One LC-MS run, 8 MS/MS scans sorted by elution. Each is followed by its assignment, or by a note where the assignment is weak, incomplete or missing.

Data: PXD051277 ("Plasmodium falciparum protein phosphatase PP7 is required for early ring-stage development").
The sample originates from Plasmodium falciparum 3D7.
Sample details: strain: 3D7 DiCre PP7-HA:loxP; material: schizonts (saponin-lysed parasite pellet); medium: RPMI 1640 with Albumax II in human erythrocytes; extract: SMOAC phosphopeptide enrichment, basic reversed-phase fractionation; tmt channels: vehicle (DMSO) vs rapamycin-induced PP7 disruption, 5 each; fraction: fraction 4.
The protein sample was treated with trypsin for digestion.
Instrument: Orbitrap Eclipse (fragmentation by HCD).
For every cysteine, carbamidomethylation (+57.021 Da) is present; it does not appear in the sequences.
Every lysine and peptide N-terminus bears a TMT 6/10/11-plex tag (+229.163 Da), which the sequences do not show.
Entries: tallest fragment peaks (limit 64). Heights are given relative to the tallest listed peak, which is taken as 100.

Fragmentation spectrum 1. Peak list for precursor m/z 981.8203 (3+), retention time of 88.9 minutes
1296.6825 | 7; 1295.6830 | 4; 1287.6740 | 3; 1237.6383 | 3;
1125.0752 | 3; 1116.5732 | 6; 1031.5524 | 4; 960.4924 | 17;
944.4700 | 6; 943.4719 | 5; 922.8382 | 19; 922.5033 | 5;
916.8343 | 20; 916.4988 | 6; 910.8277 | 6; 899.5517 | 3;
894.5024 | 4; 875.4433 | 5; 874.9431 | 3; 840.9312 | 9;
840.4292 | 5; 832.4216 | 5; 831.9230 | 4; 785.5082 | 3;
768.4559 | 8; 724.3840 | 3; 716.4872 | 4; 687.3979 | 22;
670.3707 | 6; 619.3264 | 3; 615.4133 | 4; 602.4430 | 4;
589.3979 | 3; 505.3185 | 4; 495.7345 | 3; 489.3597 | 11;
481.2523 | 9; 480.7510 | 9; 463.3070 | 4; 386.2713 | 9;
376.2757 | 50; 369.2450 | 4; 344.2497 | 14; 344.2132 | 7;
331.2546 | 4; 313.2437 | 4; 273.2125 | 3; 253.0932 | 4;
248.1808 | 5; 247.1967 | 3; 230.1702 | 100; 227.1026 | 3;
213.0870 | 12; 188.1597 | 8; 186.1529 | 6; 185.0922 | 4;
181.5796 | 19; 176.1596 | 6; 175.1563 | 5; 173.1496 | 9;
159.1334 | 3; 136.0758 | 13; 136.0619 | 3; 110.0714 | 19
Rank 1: RVSDASDIYARTDS[Phospho]VNS[Phospho]NLIK picked at isotope +1 (confidence 95%)
Modifications: phosphorylation on S14 and phosphorylation on S17
Theoretical neutral mass: 2941.4353 Da
Bond coverage: 8 of 20
Fragment assignments:
230.1702 → tag ion
376.2757 → y1
687.3979 → b4
960.4924 → b7
136.0758 → imm Y
489.3597 → y2
481.2523 → b7^2 isotope
840.9312 → b13^2 isotope
480.7510 → b7^2
386.2713 → b1
670.3707 → b4-NH3
944.4700 → b7-NH3 isotope
943.4719 → b7-NH3
875.4433 → b14-H3PO4^2 isotope
832.4216 → b13-NH3^2 isotope
840.4292 → b13^2
716.4872 → y4
831.9230 → b13-NH3^2
602.4430 → y3
899.5517 → y6-H3PO4
785.5082 → y5-H3PO4
874.9431 → b14-H3PO4^2

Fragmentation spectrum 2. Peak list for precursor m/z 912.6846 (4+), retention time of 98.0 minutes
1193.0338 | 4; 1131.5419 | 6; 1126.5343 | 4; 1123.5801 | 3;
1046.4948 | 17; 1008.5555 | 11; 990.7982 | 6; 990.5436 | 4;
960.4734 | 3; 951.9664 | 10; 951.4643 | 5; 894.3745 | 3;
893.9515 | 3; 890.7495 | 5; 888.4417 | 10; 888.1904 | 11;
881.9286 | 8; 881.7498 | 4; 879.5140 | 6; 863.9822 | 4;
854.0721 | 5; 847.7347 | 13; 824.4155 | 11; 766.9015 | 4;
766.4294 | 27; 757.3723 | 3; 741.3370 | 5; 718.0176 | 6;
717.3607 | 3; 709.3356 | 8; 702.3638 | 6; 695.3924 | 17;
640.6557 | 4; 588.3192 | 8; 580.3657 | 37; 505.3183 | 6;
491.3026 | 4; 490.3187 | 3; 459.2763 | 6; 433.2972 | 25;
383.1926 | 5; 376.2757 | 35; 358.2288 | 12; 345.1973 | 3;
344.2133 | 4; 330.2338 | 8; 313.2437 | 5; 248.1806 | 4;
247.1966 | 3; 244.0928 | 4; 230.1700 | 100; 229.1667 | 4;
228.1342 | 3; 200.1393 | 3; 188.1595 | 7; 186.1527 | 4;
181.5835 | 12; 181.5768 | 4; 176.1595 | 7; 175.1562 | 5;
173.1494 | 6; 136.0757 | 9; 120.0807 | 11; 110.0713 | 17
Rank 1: QTENTQDKEDDRYS[Phospho]FQDEIADFGK picked at isotope +1 (confidence 98%)
Modifications: phosphorylation on S14
Theoretical neutral mass: 3645.7081 Da
Bond coverage: 16 of 23
Fragment assignments:
230.1700 → tag ion
580.3657 → y3
376.2757 → y1
766.4294 → y5
433.2972 → y2
695.3924 → y4
1046.4948 → b7
358.2288 → b1
824.4155 → b10^2
120.0807 → imm F
1008.5555 → y7
951.9664 → b12-NH3^2 isotope
136.0757 → imm Y
881.9286 → b11^2
330.2338 → a1
588.3192 → b3
702.3638 → b4
879.5140 → y6
459.2763 → b2
951.4643 → b12-NH3^2
990.5436 → y7-H2O
244.0928 → int. EN
766.9015 → b9^2
893.9515 → y13-H3PO4^2
1123.5801 → y8
717.3607 → int. DKED

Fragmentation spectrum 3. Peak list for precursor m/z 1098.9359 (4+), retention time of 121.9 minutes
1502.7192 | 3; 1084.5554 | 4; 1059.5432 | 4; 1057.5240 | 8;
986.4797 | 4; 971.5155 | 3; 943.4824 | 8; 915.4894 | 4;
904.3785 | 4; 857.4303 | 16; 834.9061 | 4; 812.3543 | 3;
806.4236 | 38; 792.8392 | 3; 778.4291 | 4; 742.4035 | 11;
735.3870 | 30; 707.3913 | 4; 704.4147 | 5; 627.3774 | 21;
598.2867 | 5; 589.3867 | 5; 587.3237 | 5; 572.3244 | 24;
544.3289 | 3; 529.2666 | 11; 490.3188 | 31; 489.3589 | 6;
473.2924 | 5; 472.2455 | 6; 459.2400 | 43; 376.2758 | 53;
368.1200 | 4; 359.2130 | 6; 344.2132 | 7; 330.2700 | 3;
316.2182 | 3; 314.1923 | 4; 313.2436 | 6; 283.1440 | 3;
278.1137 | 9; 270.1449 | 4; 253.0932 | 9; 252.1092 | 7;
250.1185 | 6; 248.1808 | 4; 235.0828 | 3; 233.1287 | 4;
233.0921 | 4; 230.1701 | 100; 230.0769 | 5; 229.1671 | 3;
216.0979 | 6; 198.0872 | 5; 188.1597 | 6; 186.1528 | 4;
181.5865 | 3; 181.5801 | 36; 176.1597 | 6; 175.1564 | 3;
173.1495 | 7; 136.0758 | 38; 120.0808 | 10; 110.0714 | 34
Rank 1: unknown

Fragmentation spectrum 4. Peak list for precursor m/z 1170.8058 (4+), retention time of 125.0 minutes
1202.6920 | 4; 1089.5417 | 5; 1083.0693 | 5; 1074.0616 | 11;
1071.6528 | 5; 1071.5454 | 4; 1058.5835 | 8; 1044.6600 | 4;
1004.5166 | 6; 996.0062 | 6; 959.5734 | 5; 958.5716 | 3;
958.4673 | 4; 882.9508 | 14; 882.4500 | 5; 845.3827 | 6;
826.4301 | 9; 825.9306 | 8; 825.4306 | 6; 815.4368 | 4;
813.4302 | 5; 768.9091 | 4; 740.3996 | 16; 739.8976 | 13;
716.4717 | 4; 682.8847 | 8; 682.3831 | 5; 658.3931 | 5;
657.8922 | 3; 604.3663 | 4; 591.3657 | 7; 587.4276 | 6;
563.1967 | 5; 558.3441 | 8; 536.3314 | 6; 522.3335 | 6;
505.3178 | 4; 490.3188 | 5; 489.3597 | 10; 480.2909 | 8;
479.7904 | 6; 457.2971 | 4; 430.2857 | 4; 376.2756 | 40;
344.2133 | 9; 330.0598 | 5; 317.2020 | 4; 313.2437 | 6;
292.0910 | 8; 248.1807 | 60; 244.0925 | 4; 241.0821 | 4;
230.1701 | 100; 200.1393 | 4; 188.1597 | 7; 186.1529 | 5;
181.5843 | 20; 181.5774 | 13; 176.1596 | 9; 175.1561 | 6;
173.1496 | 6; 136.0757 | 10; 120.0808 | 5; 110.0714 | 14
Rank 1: KEQGGLYENGNNIEIVGEENIES[Phospho]DIS[Phospho]S[Phospho]KDTNK (confidence 55%); alternatively KEQGGLY[Phospho]ENGNNIEIVGEENIES[Phospho]DISS[Phospho]KDTNK (confidence 5%); alternatively another sequence or form (confidence 40%)
Fragment assignments for the first candidate:
230.1701 → tag ion
376.2756 → y1
136.0757 → imm Y
591.3657 → y3
587.4276 → b1
536.3314 → b6^2
479.7904 → b5^2
490.3188 → y2
1071.6528 → b6
682.3831 → b8^2
716.4717 → b2
958.5716 → b5

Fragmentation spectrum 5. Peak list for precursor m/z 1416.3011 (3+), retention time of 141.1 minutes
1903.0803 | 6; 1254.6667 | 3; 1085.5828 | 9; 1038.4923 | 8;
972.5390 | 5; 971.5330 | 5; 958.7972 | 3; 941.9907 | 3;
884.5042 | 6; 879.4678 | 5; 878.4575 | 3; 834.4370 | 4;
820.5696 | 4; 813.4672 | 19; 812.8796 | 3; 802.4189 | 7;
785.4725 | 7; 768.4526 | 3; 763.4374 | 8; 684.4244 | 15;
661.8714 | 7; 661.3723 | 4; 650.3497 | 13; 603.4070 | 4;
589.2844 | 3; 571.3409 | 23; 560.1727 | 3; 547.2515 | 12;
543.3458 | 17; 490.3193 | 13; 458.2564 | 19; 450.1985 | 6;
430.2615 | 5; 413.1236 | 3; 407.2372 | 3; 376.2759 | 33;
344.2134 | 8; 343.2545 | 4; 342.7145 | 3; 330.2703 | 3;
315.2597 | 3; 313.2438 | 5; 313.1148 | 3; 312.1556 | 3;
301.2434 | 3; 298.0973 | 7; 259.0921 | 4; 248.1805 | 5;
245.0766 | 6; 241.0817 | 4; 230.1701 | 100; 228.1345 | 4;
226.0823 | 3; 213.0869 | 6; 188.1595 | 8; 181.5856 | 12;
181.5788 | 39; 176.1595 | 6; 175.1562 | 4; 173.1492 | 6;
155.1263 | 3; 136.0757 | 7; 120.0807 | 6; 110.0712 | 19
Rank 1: GGNIIEASNVS[Phospho]LEAITEEDIFDS[Phospho]NYHCDICNK picked at isotope +1 (confidence 20%); alternatively GGNIIEASNVSLEAITEEDIFDS[Phospho]NY[Phospho]HCDICNK picked at isotope +1 (confidence 20%); alternatively GGNIIEASNVS[Phospho]LEAITEEDIFDSNY[Phospho]HCDICNK picked at isotope +1 (confidence 15%); alternatively GGNIIEASNVSLEAIT[Phospho]EEDIFDS[Phospho]NYHCDICNK picked at isotope +1 (confidence 10%); alternatively another sequence or form (confidence 35%)
Fragment assignments for the first candidate:
230.1701 → tag ion
376.2759 → y1
571.3409 → b4
110.0712 → imm H
813.4672 → b6
458.2564 → b3
543.3458 → a4
684.4244 → b5
490.3193 → y2
650.3497 → y3
1085.5828 → b9
763.4374 → y4
344.2134 → b2
1038.4923 → y6
785.4725 → a6
136.0757 → imm Y
884.5042 → b7
120.0807 → imm F
972.5390 → b8 isotope
879.4678 → y5 isotope
971.5330 → b8
430.2615 → a3
413.1236 → int. HCD
878.4575 → y5

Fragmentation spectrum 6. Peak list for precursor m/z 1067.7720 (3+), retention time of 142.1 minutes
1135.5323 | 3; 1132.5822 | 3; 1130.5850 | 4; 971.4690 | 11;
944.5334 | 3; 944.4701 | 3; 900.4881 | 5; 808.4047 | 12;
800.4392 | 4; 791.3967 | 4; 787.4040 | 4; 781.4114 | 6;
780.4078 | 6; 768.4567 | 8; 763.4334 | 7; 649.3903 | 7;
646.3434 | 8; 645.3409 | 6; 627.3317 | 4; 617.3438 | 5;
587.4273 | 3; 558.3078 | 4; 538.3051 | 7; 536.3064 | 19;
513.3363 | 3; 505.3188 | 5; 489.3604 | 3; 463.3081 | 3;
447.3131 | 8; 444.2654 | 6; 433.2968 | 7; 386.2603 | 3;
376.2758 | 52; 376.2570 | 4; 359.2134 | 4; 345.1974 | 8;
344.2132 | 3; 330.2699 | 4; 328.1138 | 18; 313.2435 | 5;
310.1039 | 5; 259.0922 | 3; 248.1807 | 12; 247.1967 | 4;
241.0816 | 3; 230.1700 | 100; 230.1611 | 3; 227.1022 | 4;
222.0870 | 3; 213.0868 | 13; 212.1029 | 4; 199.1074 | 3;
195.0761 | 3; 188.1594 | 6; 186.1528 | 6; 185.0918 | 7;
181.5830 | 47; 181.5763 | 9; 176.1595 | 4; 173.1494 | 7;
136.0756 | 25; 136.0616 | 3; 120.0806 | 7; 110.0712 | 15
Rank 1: DVNSYYY[Phospho]SSMEGIGS[Phospho]S[Phospho]TQNICK (confidence 5%); alternatively DVNSYYY[Phospho]SSMEGIGSS[Phospho]T[Phospho]QNICK (confidence 5%); alternatively DVNSYYYS[Phospho]SMEGIGS[Phospho]S[Phospho]TQNICK (confidence 5%); alternatively DVNSYYY[Phospho]SSMEGIGS[Phospho]ST[Phospho]QNICK (confidence 5%); alternatively another sequence or form (confidence 80%)
Fragment assignments for the first candidate:
230.1700 → tag ion
376.2758 → y1
136.0756 → imm Y
536.3064 → y2
808.4047 → b5
971.4690 → b6
345.1974 → b1
649.3903 → y3
763.4334 → y4
645.3409 → b4
444.2654 → b2
781.4114 → a5 isotope
780.4078 → a5
617.3438 → a4
558.3078 → b3
627.3317 → b4-H2O

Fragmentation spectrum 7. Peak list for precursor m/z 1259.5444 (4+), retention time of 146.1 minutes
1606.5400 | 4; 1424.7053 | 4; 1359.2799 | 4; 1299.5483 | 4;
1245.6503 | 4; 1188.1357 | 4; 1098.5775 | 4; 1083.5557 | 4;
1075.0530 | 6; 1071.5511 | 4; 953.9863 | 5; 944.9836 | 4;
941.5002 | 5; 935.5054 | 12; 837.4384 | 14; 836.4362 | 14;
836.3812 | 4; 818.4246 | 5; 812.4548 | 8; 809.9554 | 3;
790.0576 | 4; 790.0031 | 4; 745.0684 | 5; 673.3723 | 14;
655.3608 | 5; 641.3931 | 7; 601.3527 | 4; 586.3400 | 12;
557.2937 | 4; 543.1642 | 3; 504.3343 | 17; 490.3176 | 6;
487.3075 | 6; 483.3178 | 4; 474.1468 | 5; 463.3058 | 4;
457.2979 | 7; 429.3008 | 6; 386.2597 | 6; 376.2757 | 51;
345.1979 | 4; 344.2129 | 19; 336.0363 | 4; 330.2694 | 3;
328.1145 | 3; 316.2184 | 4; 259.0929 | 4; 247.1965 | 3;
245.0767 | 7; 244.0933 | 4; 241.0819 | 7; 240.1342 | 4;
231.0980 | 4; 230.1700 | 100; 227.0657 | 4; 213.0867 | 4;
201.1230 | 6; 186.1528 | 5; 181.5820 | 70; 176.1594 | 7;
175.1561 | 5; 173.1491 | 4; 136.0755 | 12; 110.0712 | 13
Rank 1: NLESYVYS[Phospho]S[Phospho]S[Phospho]DKEAVS[Phospho]IINEDDIIDEEEEEGNHQK (confidence 55%); alternatively NLESYVY[Phospho]S[Phospho]SS[Phospho]DKEAVS[Phospho]IINEDDIIDEEEEEGNHQK (confidence 5%); alternatively NLESYVY[Phospho]S[Phospho]S[Phospho]SDKEAVS[Phospho]IINEDDIIDEEEEEGNHQK (confidence 5%); alternatively NLESYVY[Phospho]S[Phospho]S[Phospho]S[Phospho]DKEAVSIINEDDIIDEEEEEGNHQK (confidence 5%); alternatively another sequence or form (confidence 30%)
Fragment assignments for the first candidate:
230.1700 → tag ion
376.2757 → y1
344.2129 → b1
504.3343 → y2
837.4384 → b5 isotope
836.4362 → b5
673.3723 → b4
110.0712 → imm H
586.3400 → b3
136.0755 → imm Y
935.5054 → b6
812.4548 → y5
457.2979 → b2
641.3931 → y3
487.3075 → y2-NH3
429.3008 → a2
474.1468 → int. NEDD
818.4246 → b5-H2O
655.3608 → b4-H2O
941.5002 → y6
316.2184 → a1

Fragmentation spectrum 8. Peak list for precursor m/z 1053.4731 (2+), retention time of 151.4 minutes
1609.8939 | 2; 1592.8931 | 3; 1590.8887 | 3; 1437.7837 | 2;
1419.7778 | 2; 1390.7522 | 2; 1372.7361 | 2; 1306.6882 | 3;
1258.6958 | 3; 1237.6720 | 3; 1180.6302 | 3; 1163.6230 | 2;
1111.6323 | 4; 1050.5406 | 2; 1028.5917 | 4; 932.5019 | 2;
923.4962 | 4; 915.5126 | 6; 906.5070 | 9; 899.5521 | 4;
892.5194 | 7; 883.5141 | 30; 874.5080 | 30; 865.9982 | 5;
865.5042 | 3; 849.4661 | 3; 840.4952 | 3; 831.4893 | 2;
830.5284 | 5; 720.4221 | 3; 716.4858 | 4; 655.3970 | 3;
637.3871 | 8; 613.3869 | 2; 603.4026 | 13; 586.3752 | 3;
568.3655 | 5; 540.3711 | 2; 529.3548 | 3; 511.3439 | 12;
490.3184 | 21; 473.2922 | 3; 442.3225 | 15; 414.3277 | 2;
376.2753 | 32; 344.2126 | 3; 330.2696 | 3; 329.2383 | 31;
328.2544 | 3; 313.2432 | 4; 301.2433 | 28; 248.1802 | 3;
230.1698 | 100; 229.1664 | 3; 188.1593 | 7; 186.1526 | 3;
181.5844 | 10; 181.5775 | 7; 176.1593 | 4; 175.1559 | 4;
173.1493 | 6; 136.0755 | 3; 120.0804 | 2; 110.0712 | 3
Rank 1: VLS[Phospho]GS[Phospho]M[Oxidation]ES[Phospho]NLLNK (confidence 85%); alternatively another sequence or form (confidence 15%)
Modifications: phosphorylation on S3, phosphorylation on S5, oxidation on M6 and phosphorylation on S8
Theoretical neutral mass: 2104.9324 Da
Bond coverage: 7 of 12
Fragment assignments:
230.1698 → tag ion
376.2753 → y1
329.2383 → b1
301.2433 → a1
490.3184 → y2
442.3225 → b2
603.4026 → y3
511.3439 → b3-H3PO4
568.3655 → b4-H3PO4
830.5284 → y5
1028.5917 → y7-H3PO4
899.5521 → y6-H3PO4
716.4858 → y4
473.2922 → y2-NH3
586.3752 → y3-NH3
414.3277 → a2